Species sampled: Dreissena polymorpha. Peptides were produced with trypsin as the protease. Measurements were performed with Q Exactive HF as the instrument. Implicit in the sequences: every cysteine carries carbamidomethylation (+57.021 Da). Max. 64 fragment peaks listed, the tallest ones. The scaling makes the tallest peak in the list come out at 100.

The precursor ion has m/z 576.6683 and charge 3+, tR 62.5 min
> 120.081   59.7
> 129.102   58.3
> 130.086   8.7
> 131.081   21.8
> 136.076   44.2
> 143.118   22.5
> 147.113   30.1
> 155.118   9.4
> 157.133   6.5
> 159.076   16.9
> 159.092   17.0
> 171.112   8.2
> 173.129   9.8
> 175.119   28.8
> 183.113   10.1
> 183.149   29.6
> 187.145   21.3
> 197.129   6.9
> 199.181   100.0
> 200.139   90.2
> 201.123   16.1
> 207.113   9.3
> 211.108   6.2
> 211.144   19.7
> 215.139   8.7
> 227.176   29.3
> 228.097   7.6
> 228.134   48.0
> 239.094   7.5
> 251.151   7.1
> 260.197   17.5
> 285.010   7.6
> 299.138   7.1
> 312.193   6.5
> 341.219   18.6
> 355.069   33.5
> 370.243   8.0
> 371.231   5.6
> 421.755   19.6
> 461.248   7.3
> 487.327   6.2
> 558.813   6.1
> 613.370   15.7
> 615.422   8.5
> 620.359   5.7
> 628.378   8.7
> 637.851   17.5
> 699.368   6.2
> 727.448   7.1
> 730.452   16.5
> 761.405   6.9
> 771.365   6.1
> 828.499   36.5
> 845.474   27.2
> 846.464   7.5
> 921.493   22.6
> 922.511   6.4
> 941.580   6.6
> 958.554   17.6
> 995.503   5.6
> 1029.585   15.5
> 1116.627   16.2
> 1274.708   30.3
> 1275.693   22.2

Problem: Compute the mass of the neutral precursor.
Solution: Evaluating 3 × (m/z − 1.00728) gives 1726.983 Da.

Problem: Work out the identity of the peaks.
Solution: 129.102 -> y1-H2O, 130.086 -> y1-NH3, 147.113 -> y1, 199.181 -> a2, 227.176 -> b2, 260.197 -> y2, 341.219 -> b3, 370.243 -> y3-H2O, 371.231 -> y3-NH3, 487.327 -> y4, 558.813 -> y10^2, 615.422 -> y5, 637.851 -> y12^2, 730.452 -> y6, 845.474 -> y7, 958.554 -> y8, 1029.585 -> y9, 1116.627 -> y10, 1274.708 -> y12

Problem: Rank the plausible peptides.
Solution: IINIGTSALDDKVQLK (99%)

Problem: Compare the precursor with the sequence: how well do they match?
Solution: The computed m/z is 576.6682; the error is therefore +0.1 ppm.

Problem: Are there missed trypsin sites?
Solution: Missed sites: 1, after K12.

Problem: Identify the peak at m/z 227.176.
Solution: Identity of m/z 227.176: b2 - the first 2 residues (II), charge 1+.

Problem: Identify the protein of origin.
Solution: Angiotensin-converting enzyme (DPMN_080196, A0A9D3YV62), residues 696 to 711.